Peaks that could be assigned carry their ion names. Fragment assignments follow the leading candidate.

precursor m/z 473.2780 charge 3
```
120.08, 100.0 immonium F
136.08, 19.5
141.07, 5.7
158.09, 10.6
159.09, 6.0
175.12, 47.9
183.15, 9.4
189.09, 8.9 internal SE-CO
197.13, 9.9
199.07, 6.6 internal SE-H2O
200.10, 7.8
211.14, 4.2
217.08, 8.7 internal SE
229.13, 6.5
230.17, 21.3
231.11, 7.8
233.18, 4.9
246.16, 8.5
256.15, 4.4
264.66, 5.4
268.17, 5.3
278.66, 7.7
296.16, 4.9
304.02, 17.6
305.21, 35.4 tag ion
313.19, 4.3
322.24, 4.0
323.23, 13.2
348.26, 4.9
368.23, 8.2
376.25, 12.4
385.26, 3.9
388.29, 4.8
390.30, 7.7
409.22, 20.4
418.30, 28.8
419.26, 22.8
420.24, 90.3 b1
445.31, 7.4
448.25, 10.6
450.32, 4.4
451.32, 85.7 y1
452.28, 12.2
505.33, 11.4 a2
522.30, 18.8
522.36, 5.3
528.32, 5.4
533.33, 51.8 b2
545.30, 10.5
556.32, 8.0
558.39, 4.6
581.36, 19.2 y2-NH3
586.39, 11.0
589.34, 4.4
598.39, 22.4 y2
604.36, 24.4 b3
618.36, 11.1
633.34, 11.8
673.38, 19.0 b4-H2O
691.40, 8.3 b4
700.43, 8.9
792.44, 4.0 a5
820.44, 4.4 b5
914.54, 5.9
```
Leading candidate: (+304.21)-DIASEFK(+304.21) (prob. 0.99)
Elemental formula: C52[13C]14H106N10[15N]4O19; Explained intensity: 50%; Bond coverage: 6 of 6; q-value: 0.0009; Precursor neutral mass: 1416.812 Da; Residues the ladder does not order: none

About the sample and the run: In terms of species, the sample is from Rattus norvegicus. Tissue lysed in RIPA buffer with inhibitors; SP3 digestion with trypsin; TMTpro 16-plex labelling; two fractions; nano-LC (UltiMate 3000, NanoMate ESI) on Q Exactive HF, top-15 data-dependent acquisition. Conditions of this sample: strain: Wistar (RjHan:WI), male; material: liver; fraction: 1. Protease for the digest: trypsin. Instrument: Q Exactive HF (fragmentation by HCD).